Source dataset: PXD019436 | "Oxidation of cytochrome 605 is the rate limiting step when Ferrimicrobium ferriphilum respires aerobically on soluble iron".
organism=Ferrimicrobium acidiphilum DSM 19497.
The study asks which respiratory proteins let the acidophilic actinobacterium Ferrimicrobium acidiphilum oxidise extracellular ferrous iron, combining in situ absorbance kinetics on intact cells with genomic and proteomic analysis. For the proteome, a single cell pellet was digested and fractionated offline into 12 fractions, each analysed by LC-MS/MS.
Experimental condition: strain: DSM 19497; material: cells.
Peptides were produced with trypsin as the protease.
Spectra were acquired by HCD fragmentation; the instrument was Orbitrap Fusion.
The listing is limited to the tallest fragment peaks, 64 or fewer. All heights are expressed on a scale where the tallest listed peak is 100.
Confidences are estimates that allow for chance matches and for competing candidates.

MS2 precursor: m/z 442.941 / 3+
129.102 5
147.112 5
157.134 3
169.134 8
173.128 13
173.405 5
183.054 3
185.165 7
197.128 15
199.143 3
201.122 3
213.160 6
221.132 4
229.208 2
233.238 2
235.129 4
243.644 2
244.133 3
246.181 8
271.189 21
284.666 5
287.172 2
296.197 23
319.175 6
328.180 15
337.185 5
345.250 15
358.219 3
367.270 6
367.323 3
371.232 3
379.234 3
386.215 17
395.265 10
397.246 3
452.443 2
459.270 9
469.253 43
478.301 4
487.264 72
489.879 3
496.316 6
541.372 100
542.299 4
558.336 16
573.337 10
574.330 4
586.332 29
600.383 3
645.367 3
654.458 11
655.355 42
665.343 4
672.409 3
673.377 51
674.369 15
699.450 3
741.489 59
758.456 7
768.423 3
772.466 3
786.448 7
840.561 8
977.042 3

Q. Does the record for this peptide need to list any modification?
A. None.

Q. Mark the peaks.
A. 147.112 is y1+, 246.181 is y2+, 345.250 is y3+, 173.128 is y3++, 541.372 is y5+, 271.189 is y5++, 654.458 is y6+, 741.489 is y7+, 840.561 is y8+, 386.215 is b4+, 487.264 is b5+, 244.133 is b5++, 586.332 is b6+, 337.185 is b7++, 786.448 is b8+, 129.102 is y1-H2O+, 469.253 is b5-H2O+, 235.129 is b5-H2O++, 284.666 is b6-H2O++, 655.355 is b7-H2O+, 328.180 is b7-H2O++, 358.219 is a4+, 459.270 is a5+, 558.336 is a6+, 758.456 is a8+, 169.134 is int PV-CO, 197.128 is int PV, 199.143 is int VV, 201.122 is int TV, 296.197 is int PVV, 395.265 is int PVVV, 397.246 is int VSLP

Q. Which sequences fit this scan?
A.
- RGTATVSLPVVVK, 99%

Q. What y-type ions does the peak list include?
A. y1, y2, y3, y5, y6, y7 and y8.